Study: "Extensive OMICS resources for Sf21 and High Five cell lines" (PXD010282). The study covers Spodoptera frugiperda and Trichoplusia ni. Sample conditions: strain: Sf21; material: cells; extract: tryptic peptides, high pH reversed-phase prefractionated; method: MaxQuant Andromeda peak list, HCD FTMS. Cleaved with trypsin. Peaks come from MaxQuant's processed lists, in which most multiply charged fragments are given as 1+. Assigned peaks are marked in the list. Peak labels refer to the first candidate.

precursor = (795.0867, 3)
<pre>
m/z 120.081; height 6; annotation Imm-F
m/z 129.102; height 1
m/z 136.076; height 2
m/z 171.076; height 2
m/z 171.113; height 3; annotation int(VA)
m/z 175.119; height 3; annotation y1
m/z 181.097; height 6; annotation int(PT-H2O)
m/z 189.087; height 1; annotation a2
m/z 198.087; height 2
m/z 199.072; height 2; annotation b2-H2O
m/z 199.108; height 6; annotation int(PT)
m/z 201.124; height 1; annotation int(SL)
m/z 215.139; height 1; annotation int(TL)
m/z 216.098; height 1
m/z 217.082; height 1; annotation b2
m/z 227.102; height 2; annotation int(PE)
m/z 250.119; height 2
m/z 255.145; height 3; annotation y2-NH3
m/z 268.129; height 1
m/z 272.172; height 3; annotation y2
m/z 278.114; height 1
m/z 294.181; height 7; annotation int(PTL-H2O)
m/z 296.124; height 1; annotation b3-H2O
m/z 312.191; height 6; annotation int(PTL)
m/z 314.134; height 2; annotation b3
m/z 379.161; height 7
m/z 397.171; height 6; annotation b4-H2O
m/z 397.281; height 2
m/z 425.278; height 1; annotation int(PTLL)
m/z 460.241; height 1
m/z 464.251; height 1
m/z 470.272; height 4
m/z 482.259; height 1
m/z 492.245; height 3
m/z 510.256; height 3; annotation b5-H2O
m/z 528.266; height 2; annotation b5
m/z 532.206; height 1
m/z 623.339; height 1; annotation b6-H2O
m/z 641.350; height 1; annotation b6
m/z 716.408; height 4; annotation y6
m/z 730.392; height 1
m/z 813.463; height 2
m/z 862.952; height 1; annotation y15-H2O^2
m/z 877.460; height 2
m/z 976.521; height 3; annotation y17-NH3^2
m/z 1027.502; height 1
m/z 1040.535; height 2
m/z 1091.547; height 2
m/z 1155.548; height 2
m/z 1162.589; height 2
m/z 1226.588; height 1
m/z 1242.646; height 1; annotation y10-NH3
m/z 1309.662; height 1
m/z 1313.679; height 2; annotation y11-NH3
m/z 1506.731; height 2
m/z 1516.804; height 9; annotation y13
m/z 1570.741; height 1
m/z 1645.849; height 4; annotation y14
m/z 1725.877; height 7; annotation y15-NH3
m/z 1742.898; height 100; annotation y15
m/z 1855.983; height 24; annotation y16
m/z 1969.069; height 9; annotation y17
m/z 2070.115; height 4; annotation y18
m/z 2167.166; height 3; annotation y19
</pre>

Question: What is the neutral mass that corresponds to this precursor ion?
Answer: Multiplying (m/z − 1.00728) by 3 gives a neutral mass of 2382.238 Da.

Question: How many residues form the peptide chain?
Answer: Its length is 21 residues.

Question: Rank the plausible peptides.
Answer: ESPTLLPESVANC[Carbamidomethyl]LRPSLFPR (confidence 0.99)

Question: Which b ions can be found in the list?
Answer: b2, b3, b5 and b6.

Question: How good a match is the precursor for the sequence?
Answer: Expected m/z 795.0861; deviation +0.7 ppm.

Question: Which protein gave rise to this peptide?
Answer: Tubulin monoglutamylase TTLL4 isoform X1 (LOC118277784, A0A9R0DGI5, Spodoptera frugiperda), residues 491 to 511 (other genes whose proteins hold it: 1).